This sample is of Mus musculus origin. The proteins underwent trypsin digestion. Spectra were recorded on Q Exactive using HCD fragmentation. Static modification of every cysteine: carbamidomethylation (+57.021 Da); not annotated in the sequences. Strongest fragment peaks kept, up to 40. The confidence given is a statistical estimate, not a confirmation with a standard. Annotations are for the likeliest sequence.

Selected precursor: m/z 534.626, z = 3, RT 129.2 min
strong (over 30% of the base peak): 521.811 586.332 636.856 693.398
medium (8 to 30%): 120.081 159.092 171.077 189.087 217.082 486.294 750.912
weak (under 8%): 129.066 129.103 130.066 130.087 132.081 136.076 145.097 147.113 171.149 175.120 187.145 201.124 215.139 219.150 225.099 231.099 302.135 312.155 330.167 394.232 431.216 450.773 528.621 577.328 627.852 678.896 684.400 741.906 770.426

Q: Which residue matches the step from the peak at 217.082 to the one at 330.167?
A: That is a gap of 113.085, so it matches leucine or isoleucine (L/I) (residue mass 113.084).

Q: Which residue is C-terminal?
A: Arginine, written R.

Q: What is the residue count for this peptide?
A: 15 residues long.

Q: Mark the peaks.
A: 129.066 int(GA) | 175.120 y1 | 187.145 int(IT-CO) | 189.087 a2 | 215.139 int(IT) | 217.082 b2 | 231.099 int(TE) | 302.135 int(TEA) | 312.155 b3-H2O | 330.167 b3 | 394.232 y7^2+ | 431.216 b4 | 450.773 y8^2+ | 486.294 y9^2+ | 521.811 y10^2+ | 528.621 parent-H2O^3+ | 577.328 y11-H2O^2+ | 586.332 y11^2+ | 627.852 y12-H2O^2+ | 636.856 y12^2+ | 684.400 y13-H2O^2+ | 693.398 y13^2+ | 741.906 y14-H2O^2+ | 750.912 y14^2+ | 770.426 y7-NH3

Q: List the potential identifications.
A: TDITEAALGALRQSR
ID confidence: 0.99